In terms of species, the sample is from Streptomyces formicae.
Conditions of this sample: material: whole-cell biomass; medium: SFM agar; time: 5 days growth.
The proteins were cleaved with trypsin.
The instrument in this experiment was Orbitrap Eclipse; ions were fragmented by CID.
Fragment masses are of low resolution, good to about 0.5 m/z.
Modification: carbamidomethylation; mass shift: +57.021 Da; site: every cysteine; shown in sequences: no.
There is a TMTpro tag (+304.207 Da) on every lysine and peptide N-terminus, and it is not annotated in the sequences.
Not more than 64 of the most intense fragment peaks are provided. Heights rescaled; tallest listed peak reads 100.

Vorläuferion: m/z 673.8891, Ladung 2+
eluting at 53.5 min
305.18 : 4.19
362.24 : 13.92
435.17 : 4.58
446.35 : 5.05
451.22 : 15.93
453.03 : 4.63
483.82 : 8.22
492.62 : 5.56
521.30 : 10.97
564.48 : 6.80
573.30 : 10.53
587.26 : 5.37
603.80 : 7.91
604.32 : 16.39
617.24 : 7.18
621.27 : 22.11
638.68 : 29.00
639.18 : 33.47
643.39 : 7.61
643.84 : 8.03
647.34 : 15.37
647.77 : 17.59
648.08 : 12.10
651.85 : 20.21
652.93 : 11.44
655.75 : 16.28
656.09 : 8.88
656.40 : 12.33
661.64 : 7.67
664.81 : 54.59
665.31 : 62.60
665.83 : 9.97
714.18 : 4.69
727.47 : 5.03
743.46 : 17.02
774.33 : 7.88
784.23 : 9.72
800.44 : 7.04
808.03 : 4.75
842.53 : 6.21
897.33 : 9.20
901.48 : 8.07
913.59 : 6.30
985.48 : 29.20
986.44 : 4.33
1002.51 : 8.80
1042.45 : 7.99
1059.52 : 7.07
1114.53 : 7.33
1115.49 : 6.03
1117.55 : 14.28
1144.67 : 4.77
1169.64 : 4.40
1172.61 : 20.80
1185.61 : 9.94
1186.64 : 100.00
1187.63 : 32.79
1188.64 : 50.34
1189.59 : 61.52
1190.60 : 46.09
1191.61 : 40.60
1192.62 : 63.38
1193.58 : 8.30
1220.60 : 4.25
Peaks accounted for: b1 (362.24) | y4 (446.35) | b3 (573.30) | y6-NH3 (587.26) | y6 (604.32) | precursor-H2O^2+ (664.81) | b5 (743.46) | y8 (774.33) | b6 (800.44) | b7 (901.48) | y10 (985.48) | y10 M+1 (986.44) | b8 (1002.51) | b9-NH3 (1042.45) | b9 (1059.52) | a10 (1144.67) | b10 (1172.61)
Peptide: GPNGLGTTGLR, probability 99%
Theoretical neutral mass: 1345.7639 Da; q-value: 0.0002; Taxon: Streptomyces formicae; Observed mass: 1345.764 Da; Order not shown by the fragments: P2-N3, G4-L5